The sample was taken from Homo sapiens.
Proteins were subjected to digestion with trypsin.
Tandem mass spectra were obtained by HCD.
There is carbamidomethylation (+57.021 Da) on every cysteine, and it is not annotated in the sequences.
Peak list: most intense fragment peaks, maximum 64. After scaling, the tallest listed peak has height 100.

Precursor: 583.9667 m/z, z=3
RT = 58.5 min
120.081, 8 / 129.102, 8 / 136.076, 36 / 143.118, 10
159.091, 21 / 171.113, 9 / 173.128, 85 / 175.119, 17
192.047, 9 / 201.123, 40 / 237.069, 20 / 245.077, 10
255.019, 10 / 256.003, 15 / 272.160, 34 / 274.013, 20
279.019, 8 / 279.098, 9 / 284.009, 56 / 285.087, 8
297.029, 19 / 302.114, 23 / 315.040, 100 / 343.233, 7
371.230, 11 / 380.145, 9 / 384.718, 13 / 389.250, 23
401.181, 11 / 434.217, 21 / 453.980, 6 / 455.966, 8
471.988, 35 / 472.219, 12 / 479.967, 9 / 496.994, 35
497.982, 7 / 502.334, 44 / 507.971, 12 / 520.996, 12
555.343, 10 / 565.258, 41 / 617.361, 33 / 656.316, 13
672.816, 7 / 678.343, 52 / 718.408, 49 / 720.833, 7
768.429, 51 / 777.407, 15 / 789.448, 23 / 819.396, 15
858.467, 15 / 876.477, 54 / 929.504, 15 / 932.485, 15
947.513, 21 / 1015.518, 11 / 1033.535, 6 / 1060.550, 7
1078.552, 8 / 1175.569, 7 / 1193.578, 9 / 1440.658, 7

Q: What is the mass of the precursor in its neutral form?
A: In daltons, 1748.878, from (m/z − 1.00728) × 3.

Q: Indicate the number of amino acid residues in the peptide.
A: 16 residues in total.

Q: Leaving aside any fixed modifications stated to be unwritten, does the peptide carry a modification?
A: No, none.

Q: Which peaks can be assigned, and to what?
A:
  175.12 y1 +R
  389.25 y3 +TL
  502.33 y4 +I
  617.36 y5 +D
  718.41 y6 +T
  789.45 y7 +A
  876.48 y8 +S
  947.51 y9 +A
  1078.55 y10 +M
  1193.58 y11 +D
  201.12 b2 +SI
  272.16 b3 +A
  371.23 b4 +V
  858.47 y8-H2O
  929.50 y9-H2O
  1060.55 y10-H2O
  1175.57 y11-H2O
  173.13 a2
  343.23 a4
  401.18 int VWD
  472.22 int AVWD
  159.09 imm. W

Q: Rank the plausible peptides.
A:
- SIAVWDMASATDITLR, probability 99%

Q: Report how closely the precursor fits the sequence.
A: The deviation from the calculated m/z of 583.9662 is +0.9 ppm.

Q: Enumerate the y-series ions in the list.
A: y1, y3, y4, y5, y6, y7, y8, y9, y10 and y11.